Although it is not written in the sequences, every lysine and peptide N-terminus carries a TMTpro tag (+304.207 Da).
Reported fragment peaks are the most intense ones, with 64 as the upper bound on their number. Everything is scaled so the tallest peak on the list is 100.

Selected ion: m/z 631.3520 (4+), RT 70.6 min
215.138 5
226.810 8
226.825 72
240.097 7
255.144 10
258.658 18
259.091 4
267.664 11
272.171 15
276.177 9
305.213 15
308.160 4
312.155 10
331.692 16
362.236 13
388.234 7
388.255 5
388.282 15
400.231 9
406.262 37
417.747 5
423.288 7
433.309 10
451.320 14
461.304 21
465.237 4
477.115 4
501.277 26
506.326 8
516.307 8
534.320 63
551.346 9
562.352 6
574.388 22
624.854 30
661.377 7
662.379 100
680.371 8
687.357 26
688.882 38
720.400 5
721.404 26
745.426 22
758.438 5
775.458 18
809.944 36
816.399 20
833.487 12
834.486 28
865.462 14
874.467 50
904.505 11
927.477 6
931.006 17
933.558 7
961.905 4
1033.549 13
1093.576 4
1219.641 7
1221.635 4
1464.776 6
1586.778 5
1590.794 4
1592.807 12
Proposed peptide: TQQIEELQKEWTQPR, probability 0.99
Mods: only the fixed ones | Theoretical neutral mass: 2521.3786 Da | Mass error: +0.1 ppm | Explained intensity: 58% | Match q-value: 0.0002 | Observed mass: 2521.379 Da | Residues whose order the peaks leave open: P14-R15
What each peak is:
  255.144 y2-NH3
  259.091 internal-EE
  272.171 y2
  305.213 whole tag
  400.231 y3
  406.262 b1
  501.277 y4
  506.326 a2
  516.307 b2-H2O
  534.320 b2
  562.352 internal-KE
  624.854 y7++
  662.379 b3
  680.371 y8-NH3++
  687.357 y5
  688.882 y8++
  745.426 y9++
  758.438 b4-NH3
  775.458 b4
  809.944 y10++
  816.399 y6
  865.462 y11-H2O++
  874.467 y11++
  904.505 b5
  931.006 y12++
  1033.549 b6

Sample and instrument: Digestion enzyme: trypsin. Source instrument: Orbitrap Fusion Lumos.